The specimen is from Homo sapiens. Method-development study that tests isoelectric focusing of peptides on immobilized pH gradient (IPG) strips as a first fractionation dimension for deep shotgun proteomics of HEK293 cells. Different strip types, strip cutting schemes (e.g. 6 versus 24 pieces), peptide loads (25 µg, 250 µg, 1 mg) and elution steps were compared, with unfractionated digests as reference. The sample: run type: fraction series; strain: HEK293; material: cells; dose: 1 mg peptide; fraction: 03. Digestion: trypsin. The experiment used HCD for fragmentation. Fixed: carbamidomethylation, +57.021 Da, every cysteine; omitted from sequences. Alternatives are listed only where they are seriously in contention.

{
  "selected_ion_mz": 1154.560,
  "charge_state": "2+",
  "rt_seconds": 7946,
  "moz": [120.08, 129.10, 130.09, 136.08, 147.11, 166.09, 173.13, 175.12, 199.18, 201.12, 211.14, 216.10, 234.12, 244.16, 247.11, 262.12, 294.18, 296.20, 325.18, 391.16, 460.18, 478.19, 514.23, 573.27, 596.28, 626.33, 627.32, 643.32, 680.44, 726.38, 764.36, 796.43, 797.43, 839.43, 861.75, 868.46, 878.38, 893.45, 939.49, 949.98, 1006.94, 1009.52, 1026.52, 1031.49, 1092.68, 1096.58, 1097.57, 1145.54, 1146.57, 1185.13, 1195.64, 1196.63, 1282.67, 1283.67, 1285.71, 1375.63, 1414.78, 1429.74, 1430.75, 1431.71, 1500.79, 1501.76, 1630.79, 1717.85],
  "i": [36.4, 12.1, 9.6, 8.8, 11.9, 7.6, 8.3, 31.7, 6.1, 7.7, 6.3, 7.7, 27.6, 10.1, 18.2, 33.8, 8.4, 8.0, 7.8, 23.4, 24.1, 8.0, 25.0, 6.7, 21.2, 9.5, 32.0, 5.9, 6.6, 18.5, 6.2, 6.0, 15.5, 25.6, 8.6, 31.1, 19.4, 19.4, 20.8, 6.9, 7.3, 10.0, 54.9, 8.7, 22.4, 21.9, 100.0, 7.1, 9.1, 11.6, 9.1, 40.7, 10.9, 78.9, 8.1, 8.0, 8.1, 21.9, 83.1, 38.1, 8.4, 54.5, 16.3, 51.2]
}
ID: NFESLSEAFSVASAAAVLSHN[Deamidated]R [confident]
Matched intensity: 66%
Protein match: Dolichyl-diphosphooligosaccharide--protein glycosyltransferase subunit 2 (RPN2, P04844)
Residues: 245-266
Precursor neutral mass: 2307.105 Da
Residues the ladder does not order: N1-F2, S19-N21
Ions assigned: {"120.08": "imm(F)", "173.13": "SL-CO internal", "175.12": "y1", "201.12": "SL internal", "234.12": "a2", "262.12": "b2", "391.16": "b3", "460.18": "b4-H2O", "478.19": "b4", "514.23": "y4", "573.27": "b5-H2O", "627.32": "y5", "726.38": "y6", "797.43": "y7", "868.46": "y8", "878.38": "b8", "939.49": "y9", "1026.52": "y10", "1097.57": "y11", "1145.54": "parent-H2O++", "1196.63": "y12", "1283.67": "y13", "1430.75": "y14", "1501.76": "y15", "1630.79": "y16", "1717.85": "y17"}